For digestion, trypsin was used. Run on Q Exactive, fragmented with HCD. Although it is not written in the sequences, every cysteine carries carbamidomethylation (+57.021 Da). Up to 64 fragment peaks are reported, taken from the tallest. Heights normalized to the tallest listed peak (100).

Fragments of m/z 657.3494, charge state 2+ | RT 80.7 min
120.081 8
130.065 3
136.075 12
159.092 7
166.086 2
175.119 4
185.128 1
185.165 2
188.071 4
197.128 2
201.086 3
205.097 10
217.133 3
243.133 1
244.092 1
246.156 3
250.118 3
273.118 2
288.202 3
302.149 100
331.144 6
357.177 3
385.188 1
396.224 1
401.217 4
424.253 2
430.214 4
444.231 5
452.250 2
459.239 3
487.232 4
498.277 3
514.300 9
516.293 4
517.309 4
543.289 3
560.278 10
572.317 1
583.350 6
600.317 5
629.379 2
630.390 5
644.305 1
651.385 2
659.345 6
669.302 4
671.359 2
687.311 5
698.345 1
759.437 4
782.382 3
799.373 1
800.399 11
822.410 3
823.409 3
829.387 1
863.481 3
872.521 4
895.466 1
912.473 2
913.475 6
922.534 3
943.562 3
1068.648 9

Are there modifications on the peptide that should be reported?
No, none.

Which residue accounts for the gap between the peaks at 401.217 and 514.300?
The observed gap, 113.083, agrees with the residue mass of leucine or isoleucine (L/I), 113.084.

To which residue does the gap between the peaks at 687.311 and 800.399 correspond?
The distance between the peaks is 113.088, which fits the residue mass of leucine or isoleucine (L/I), 113.084.

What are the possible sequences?
#1 EAIGVCGLIVPW [99%]

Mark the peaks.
[(205.097, "y1"), (302.149, "y2"), (401.217, "y3"), (514.300, "y4"), (201.086, "b2"), (687.311, "b7"), (800.399, "b8"), (913.475, "b9"), (452.250, "b5-H2O"), (669.302, "b7-H2O"), (782.382, "b8-H2O"), (895.466, "b9-H2O"), (185.128, "internal AI"), (197.128, "internal VP"), (331.144, "internal CGL"), (430.214, "internal IGVC"), (159.092, "Imm-W")]

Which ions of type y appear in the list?
y1, y2, y3 and y4.

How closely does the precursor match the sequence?
Error in ppm: -0.5 (calculated m/z 657.3497).

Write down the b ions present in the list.
b2, b7, b8 and b9.

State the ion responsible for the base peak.
For m/z 302.149, the assignment is y2: the last 2 residues (PW), charge 1+.